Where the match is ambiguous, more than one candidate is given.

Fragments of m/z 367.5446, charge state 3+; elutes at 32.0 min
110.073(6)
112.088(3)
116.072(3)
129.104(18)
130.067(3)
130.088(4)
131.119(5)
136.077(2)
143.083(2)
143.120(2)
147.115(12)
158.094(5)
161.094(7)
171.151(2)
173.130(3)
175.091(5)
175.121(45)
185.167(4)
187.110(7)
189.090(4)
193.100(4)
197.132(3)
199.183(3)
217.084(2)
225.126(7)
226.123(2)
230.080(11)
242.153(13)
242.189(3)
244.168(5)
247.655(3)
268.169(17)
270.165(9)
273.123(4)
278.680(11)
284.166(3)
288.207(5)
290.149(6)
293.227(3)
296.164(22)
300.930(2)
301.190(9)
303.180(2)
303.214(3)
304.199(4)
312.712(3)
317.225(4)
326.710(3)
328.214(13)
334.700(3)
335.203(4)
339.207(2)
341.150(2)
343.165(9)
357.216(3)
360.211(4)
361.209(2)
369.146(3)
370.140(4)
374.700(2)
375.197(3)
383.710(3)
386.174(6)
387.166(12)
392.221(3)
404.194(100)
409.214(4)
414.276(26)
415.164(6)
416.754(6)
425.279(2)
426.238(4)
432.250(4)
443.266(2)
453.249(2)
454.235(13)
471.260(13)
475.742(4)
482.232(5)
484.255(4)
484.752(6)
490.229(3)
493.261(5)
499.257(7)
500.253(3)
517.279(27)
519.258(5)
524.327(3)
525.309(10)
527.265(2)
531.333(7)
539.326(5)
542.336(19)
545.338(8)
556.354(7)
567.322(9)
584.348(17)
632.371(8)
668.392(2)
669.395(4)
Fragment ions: imm. R-NH3 112.088, y1-NH3 158.094, y1 175.121, b2 242.189, y2-NH3 273.123, b5-NH3 2+ 284.166, y2 290.149, b3-H2O 339.207, internal DNL 343.165, b3 357.216, y3-NH3 387.166, y3 404.194, a4 443.266, b4-H2O 453.249, b4-NH3 454.235, b4 471.260, y4-NH3 500.253, y4 517.279, a5 556.354, b5-NH3 567.322, b5 584.348
Top hit: LKDNLINDR 0.98
Monoisotopic mass: 1099.5986 Da | Precursor mass error: +12.2 ppm | Share of listed intensity explained: 39% | Observed mass: 1099.612 Da | Residues the ladder does not order: L1-K2

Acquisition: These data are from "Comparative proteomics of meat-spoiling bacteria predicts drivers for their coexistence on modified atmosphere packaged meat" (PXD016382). Conditions of this sample: material: bacterial cells; medium: meat simulation medium; time: exponential growth phase. The peptides result from digestion with trypsin. The instrument was Q Exactive HF-X, and the fragmentation method was HCD.